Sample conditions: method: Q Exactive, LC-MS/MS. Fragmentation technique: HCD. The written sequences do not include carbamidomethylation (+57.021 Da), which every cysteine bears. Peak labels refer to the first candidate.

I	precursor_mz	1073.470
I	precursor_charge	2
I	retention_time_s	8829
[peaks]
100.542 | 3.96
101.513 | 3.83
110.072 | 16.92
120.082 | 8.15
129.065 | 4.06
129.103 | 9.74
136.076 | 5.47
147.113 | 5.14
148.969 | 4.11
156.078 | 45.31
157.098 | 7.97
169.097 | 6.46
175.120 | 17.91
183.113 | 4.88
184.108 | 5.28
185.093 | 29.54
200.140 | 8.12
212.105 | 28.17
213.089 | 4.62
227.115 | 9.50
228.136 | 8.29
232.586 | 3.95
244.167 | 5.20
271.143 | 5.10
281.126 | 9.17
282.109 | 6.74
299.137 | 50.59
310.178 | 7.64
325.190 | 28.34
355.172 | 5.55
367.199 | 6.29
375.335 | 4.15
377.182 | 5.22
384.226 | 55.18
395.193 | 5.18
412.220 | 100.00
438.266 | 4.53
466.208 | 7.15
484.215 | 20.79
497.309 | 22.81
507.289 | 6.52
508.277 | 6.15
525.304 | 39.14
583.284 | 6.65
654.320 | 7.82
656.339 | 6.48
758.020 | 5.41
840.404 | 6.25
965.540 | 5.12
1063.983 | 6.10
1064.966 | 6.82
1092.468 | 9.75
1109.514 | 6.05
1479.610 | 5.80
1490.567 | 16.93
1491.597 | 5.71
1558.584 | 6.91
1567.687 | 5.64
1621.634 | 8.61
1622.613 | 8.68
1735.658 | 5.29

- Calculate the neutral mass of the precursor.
  From (m/z − 1.00728) × 2 we get 2144.925 Da.

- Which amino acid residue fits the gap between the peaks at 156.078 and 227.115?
  The distance between the peaks is 71.037, which fits the residue mass of alanine (A), 71.037.

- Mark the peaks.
  b4+ 412.220; a4+ 384.226; b3+ 299.137; y1+ 156.078; b5+ 525.304; b2+ 185.093; internal-PNI 325.190; internal-PN 212.105; a5+ 497.309; y4+ 484.215; y13+ 1490.567; immonium H 110.072; y2+ 227.115; b3-H2O+ 281.126; y14+ 1621.634; internal-NI 228.136; internal-NI-CO 200.140; a2+ 157.098; y6+ 654.320; y4-H2O+ 466.208; prec-NH3++ 1064.966; b3-NH3+ 282.109; y5+ 583.284; b5-H2O+ 507.289; b6+ 656.339; y7+ 840.404; b5-NH3+ 508.277; y3+ 355.172; internal-PN-CO 184.108; b4-NH3+ 395.193; a3+ 271.143

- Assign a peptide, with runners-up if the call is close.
  SPNIIMSDADM(ox)DWAVEQAH
Est. probability: 99%

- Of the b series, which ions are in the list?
  b2, b3, b4, b5 and b6.

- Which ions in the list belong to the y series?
  y1, y2, y3, y4, y5, y6, y7, y13 and y14.